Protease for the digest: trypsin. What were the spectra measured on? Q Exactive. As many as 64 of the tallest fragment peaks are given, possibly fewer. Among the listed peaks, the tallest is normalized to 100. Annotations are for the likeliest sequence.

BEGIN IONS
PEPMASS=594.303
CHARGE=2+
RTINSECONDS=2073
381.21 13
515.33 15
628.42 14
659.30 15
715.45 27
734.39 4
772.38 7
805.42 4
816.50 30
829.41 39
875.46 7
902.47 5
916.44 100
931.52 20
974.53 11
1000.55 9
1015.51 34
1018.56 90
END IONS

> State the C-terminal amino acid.
That is lysine (K).

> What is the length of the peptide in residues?
Residues: 11.

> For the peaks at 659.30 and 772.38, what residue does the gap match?
The distance between the peaks is 113.08, which fits the residue mass of leucine or isoleucine (L/I), 113.08.

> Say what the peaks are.
381.21 -> y3+ +SFK; 659.30 -> y5+ +DY; 772.38 -> y6+ +I; 829.41 -> y7+ +G; 916.44 -> y8+ +S; 1015.51 -> y9+ +V

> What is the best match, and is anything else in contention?
ATVSGIDYSFK (confidence 99%)
Probably co-isolated: GISDTSIQLVR (2+), giving 515.33 -> y4+; 628.42 -> y5+; 715.45 -> y6+; 816.50 -> y7+; 931.52 -> y8+; 1018.56 -> y9+